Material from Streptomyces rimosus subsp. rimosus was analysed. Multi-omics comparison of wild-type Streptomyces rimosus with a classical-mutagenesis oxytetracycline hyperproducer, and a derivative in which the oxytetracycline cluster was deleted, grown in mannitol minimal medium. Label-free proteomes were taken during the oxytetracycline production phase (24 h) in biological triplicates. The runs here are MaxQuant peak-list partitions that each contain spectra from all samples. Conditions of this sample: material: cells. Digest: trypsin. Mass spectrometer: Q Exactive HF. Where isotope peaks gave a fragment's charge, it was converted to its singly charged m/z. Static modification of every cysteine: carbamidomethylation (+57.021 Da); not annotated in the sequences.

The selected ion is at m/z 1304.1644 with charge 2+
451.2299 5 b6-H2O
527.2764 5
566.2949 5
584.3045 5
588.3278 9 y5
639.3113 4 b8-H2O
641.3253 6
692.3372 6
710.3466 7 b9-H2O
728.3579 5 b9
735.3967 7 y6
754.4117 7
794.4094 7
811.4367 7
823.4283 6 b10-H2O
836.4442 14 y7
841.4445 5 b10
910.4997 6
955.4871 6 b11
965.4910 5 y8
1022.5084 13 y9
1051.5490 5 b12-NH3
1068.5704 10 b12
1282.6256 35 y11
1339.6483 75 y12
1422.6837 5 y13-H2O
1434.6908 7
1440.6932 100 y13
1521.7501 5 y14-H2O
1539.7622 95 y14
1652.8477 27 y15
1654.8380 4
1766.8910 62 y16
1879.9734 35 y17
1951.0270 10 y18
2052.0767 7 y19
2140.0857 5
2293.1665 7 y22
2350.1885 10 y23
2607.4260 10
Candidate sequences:
* SAVGPGSTALNIVTGPYGETFGGWLR [secure]
PTMs: none
Error: +0.5 ppm
Backbone bonds with an ion: 16 of 25
Observed mass: 2606.314 Da
Order not shown by the fragments: S1-V3, P5-S7, P16-Y17, G22-R26